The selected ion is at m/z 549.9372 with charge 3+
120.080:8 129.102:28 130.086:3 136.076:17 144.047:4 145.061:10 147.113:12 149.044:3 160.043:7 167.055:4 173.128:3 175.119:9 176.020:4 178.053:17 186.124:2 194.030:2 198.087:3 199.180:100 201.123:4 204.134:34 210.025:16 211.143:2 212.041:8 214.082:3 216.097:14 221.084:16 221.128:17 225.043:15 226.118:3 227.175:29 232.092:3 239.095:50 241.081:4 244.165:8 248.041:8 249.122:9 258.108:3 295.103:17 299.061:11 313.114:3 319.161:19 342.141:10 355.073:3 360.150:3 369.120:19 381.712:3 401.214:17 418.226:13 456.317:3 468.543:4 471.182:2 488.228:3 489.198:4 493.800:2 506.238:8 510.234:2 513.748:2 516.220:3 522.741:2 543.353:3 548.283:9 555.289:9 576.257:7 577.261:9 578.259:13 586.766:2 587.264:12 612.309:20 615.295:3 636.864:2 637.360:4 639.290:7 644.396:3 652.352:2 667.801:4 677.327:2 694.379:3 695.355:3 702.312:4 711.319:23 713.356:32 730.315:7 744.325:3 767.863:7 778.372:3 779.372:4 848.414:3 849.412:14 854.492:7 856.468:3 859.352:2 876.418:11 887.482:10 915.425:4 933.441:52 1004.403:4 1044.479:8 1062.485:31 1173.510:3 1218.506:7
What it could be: {"LLSGSQEGYTGHVDGK": "high, 99%"}
Modified residues: none
Formula: C70H110N20O26
Error: -0.1 ppm
Share of listed intensity explained: 54%
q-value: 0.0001
Observed mass: 1646.790 Da
Residues whose order the peaks leave open: S5-Q6
Peak annotations:
129.102 → y1-H2O
130.086 → y1-NH3
136.076 → immonium Y
145.061 → int(SG)
147.113 → y1
173.128 → int(LS-CO)
186.124 → y2-H2O
198.087 → int(SQ-H2O)
199.180 → a2
201.123 → int(LS)
204.134 → y2
214.082 → int(SGS-H2O)
216.097 → int(SQ)
227.175 → b2
232.092 → int(SGS)
258.108 → int(QE)
319.161 → y3
360.150 → int(SGSQ)
418.226 → y4
522.741 → y10-H2O 2+
555.289 → y5
586.766 → y11-H2O 2+
587.264 → y11-NH3 2+
612.309 → y6
639.290 → y12 2+
667.801 → y13 2+
702.312 → y14-H2O 2+
711.319 → y14 2+
713.356 → y7
767.863 → y15 2+
876.418 → y8
915.425 → y9-H2O
933.441 → y9
1044.479 → y10-H2O
1062.485 → y10
1173.510 → y11-NH3

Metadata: organism=Arabidopsis thaliana. Sample conditions: strain: Col-0; material: flower buds. The proteins were cleaved with trypsin. Recorded on Q Exactive.